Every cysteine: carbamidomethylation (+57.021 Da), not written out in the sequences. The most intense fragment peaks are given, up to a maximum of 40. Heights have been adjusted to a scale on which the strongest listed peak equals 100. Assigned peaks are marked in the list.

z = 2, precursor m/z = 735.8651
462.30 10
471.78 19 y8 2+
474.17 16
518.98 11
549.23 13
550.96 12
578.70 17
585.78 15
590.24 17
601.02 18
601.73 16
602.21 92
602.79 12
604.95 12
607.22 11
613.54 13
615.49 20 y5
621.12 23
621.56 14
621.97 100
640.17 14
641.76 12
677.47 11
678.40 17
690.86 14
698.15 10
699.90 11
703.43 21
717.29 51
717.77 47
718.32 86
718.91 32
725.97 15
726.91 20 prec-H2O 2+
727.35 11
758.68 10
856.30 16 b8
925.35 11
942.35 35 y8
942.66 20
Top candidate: LNDADPDDKPSKR
Chance of being right: 85%
Mods: none
Chemical formula: C60H99N19O24
Calculated monoisotopic mass: 1469.7110 Da
Precursor mass error: +3.1 ppm
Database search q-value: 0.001
Observed mass: 1469.716 Da
Order taken from the database: L1-D5, P6-D8, K9-R13

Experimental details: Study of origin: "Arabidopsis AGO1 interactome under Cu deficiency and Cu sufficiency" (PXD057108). The biological source of the sample is Arabidopsis thaliana. Seedlings grown 12 days on Cu-sufficient or Cu-deficient plates; TST-AGO1 complexes purified on Strep-Tactin XT; short SDS-PAGE, in-gel trypsin digestion, C18 desalting; nanoLC C18 60 min gradient, Orbitrap Fusion positive DDA Top50 with CID ion-trap MS/MS. Conditions of this sample: strain: Col-0; material: seedlings; time: 12 days growth; extract: Strep-Tactin affinity purification of TST-AGO1 complexes. Proteins were cut into peptides with trypsin. The measurements used Orbitrap Fusion as the mass spectrometer and CID for fragmentation. MS2 resolution: low (0.5 m/z tolerance).